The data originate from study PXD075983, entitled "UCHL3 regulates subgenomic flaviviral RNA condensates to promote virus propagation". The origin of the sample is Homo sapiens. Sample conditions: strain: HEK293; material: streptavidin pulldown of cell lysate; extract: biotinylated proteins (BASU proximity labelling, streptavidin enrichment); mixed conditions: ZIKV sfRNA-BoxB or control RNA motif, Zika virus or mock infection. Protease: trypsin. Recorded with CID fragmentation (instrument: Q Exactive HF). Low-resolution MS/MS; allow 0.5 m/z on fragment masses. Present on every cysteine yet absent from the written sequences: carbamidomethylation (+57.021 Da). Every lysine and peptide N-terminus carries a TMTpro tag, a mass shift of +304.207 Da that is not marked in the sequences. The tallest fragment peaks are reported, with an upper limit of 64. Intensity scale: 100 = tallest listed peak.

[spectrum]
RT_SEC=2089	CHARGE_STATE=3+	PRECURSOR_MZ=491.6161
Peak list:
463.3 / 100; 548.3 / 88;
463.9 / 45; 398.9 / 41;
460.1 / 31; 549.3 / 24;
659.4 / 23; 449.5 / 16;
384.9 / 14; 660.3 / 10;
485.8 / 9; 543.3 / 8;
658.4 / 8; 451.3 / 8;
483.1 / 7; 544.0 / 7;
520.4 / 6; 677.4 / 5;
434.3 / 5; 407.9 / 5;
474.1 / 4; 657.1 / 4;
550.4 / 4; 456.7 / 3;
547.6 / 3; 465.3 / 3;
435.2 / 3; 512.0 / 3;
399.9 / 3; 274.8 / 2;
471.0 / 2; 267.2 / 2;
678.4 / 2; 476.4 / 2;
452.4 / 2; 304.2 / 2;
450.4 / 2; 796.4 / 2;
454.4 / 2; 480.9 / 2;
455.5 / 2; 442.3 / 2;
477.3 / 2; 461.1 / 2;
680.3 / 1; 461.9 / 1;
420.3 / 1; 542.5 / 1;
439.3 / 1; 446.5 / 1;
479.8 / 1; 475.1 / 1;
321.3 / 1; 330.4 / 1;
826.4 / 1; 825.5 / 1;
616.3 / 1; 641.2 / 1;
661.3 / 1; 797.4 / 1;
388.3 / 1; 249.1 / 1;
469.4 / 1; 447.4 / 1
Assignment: EGPAHEPK
Reliability: 0.99
Modifications: only the fixed ones | Chemical formula: C53[13C]14H107N13[15N]4O19 | Share of listed intensity explained: 60% | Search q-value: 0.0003 | Protein match: Double-stranded RNA-specific adenosine deaminase (ADAR, P55265) | Position in protein: 638-645 | Protein's organism: Homo sapiens | Order not shown by the fragments: G2-A4
Peak assignments:
| m/z | ion |
|---|---|
| 274.8 | y2++ |
| 398.9 | b5++ |
| 407.9 | y4++ |
| 451.3 | y1 |
| 452.4 | y1 iso1 |
| 463.3 | a2 or b6++ |
| 485.8 | precursor-H2O+++ |
| 520.4 | y7++ |
| 548.3 | y2 |
| 549.3 | y2 iso1 |
| 659.4 | b4 |
| 660.3 | b4 iso1 |
| 677.4 | y3 |
| 678.4 | y3 iso1 |